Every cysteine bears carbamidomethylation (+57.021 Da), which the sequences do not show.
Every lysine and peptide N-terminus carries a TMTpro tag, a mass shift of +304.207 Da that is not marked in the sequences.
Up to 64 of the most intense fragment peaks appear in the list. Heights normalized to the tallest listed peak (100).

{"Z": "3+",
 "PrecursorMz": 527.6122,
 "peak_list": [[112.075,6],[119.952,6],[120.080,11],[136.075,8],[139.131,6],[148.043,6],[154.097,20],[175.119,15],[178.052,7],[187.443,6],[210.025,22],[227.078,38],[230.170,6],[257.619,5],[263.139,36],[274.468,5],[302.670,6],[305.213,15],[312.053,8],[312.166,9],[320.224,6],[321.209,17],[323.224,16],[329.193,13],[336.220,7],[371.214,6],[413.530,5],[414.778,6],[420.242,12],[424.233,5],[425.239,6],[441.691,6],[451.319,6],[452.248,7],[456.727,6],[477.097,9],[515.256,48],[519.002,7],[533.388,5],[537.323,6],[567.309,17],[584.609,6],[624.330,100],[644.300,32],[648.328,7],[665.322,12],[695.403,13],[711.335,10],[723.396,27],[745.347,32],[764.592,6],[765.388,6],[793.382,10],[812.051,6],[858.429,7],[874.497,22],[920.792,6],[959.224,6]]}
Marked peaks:
120.080 → F immonium
175.119 → y1
305.213 → tag ion
312.166 → y3-NH3
329.193 → y3
515.256 → y5
567.309 → b2
624.330 → b3
644.300 → y6
695.403 → a4
723.396 → b4
745.347 → y7
858.429 → y8
Top hit: FDGVLTEGEGPR 0.99
Calculated monoisotopic mass: 1579.8167 Da
Mass error: -1.2 ppm
Bonds covered: 8 of 11
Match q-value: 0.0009
Protein: ERO1-like protein alpha (Ero1a, Q8R4A1)
Species: Rattus norvegicus
Neutral mass: 1579.815 Da
Order not fixed by the main ion series: F1-D2, G8-E9, G10-P11

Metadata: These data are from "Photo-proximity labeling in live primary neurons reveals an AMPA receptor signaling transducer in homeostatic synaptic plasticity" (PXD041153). Origin (species): Rattus norvegicus. Photo-proximity labeling with antibody-conjugated flavin photocatalysts was used in live primary rat neurons to biotinylate and recover proteins near the GluA1 subunit of AMPA receptors. Enriched proteins were quantified by TMT multiplexed proteomics to find interactors, leading to a calcium sensor involved in homeostatic plasticity. Recorded for this sample: material: primary neurons. Enzyme used for proteolysis: trypsin. The measurements were made on Orbitrap Exploris 480. These are deconvoluted peaks, so an ion of higher charge, the precursor included, can appear at its 1+ m/z.